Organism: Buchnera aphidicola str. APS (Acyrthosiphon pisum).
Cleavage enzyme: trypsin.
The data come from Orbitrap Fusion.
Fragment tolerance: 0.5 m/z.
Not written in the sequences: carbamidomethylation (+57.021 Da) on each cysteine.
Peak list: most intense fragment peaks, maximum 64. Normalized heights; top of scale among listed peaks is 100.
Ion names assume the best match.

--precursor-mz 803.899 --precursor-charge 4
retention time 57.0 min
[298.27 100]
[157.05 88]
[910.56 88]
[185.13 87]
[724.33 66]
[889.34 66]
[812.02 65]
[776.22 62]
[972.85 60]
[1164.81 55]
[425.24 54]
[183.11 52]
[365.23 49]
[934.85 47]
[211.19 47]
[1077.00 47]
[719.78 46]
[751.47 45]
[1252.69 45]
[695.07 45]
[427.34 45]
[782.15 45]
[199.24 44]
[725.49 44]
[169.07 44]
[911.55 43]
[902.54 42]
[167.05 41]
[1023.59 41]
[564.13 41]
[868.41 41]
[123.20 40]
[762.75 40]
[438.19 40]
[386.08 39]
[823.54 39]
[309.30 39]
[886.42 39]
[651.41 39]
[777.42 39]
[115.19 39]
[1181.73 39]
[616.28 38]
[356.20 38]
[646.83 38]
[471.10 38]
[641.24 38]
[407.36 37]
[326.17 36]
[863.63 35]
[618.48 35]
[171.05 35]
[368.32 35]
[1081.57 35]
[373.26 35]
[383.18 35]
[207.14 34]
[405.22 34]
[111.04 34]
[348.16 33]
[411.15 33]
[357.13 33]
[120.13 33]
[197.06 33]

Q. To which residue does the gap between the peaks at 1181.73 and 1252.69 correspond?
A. A difference of 70.96 is observed; it matches alanine (A), residue mass 71.04.

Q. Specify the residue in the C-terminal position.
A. Lysine, i.e. K.

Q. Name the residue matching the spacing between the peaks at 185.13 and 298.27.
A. Taking the difference yields 113.14, in agreement with leucine or isoleucine (L/I), residue mass 113.08.

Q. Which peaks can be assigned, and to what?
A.
- y3 +YQK, 438.19
- y5 +NV, 651.41
- y7 +GD, 823.54
- y8 +S, 910.56
- y9 +I, 1023.59
- y11 +SA, 1181.73
- y12 +A, 1252.69
- y19^2, 1077.00
- b2 +SP, 185.13
- b3 +I, 298.27
- a2, 157.05
- F immonium, 120.13
- y8 iso1, 911.55

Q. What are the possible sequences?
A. SPIIFSSEISHMFFSHLASAISGDNVYQK
Estimated probability: 99%

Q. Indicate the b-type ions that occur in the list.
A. b2 and b3.

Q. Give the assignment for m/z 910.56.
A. That peak, m/z 910.56, is y8: the last 8 residues (SGDNVYQK), charge 1+.

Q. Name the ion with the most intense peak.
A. m/z 298.27 is b3: the first 3 residues (SPI), charge 1+.